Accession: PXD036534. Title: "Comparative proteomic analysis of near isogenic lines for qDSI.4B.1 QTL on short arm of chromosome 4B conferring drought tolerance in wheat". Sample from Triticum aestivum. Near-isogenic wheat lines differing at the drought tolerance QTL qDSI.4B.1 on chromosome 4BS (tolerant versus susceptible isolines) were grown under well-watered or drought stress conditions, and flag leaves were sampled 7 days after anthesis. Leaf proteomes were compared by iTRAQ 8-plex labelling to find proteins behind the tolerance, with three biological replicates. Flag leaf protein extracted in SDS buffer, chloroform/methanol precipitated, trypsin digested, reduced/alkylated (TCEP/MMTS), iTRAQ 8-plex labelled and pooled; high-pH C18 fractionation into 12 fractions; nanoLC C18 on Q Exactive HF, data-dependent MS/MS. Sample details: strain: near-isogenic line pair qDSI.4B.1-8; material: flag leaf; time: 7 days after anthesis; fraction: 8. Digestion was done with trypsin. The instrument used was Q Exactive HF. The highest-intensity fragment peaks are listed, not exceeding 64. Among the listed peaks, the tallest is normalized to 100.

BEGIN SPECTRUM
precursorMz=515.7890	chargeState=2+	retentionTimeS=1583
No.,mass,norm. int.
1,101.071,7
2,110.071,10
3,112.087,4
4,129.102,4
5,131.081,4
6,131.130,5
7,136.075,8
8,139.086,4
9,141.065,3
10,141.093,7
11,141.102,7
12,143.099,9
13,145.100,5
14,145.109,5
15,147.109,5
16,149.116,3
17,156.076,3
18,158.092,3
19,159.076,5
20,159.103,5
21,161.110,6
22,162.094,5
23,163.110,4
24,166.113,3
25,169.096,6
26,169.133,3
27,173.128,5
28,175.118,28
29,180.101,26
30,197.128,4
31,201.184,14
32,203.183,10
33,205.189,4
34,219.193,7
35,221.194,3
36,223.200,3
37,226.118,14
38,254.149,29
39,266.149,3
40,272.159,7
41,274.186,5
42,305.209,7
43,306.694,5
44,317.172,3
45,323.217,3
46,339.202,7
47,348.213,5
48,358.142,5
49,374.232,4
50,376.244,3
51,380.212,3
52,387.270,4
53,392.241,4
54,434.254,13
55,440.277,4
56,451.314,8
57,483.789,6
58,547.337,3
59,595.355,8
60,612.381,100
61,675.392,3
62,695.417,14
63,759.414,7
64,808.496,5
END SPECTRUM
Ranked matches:
1. ASLM(+15.99)PQIVR - 99%
Mods: oxidation on M4; Elemental formula: C44H79N13O13S; Calculated monoisotopic mass: 1029.5641 Da; Mass error: -0.6 ppm; Intensity explained: 53%; Bond coverage: 6 of 8; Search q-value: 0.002; Precursor neutral mass: 1029.563 Da
Ion assignments:
* 612.381 = y5
* 254.149 = b3-H2O
* 175.118 = y1
* 695.417 = y6-CH4SO
* 226.118 = internal PQ
* 595.355 = y5-NH3
* 759.414 = y6
* 339.202 = internal PQI
* 272.159 = b3
* 101.071 = imm Q
* 483.789 = prec-CH4SO++
* 274.186 = y2
* 348.213 = y6-CH4SO++
* 159.076 = b2
* 808.496 = y7-CH4SO
* 306.694 = y5++
* 387.270 = y3
* 131.081 = a2
* 112.087 = imm R-NH3
* 141.065 = b2-H2O
* 158.092 = y1-NH3
* 380.212 = y6++